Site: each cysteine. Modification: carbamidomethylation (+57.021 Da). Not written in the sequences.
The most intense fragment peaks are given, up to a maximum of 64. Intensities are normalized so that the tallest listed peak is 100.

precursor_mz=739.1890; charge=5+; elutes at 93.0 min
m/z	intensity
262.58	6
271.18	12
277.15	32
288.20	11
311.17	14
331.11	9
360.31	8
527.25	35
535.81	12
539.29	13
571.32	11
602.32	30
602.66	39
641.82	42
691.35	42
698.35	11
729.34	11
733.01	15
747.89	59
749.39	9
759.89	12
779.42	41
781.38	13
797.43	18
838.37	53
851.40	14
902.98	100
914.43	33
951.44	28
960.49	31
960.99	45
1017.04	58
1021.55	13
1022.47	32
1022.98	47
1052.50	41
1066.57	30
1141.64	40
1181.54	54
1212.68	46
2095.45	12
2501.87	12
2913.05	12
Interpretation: LYLVRPEQAAACSTVLDPNVLVTCNKPHQEIR (good)
Mods: only the fixed ones
Formula: C160H263N47O49S2
Monoisotopic mass: 3690.8974 Da
Mass error: +3.0 ppm
Share of listed intensity explained: 60%
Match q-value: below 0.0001
Source protein: Ephrin-B1 (Efnb1, P52795)
Protein's organism: Mus musculus
Neutral mass: 3690.909 Da
Peak assignments: 288.20 [y2+ +IR], 779.42 [y6+], 1021.55 [y8+ +NK], 641.82 [y10++ +TC], 691.35 [y11++ +V], 747.89 [y12++ +L], 797.43 [y13++ +V], 902.98 [y15++ +PN], 602.32 [y15+++], 960.49 [y16++ +D], 1017.04 [y17++ +L], 1066.57 [y18++ +V], 277.15 [b2+ +LY], 535.81 [b9++], 1141.64 [b10+ +A], 571.32 [b10++], 1212.68 [b11+ +A], 271.18 [y2-NH3+], 311.17 [internal PNV], 602.66 [y15+++ iso1], 960.99 [y16++ iso1]

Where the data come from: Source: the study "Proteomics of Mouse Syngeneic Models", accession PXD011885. Source organism: Mus musculus. Conditions of this sample: strain: 4T1; tumor type: breast cancer; extract: membrane-enriched fraction. Digestion of the proteins employed trypsin. The mass spectrometer used was Q Exactive, with HCD as the fragmentation method.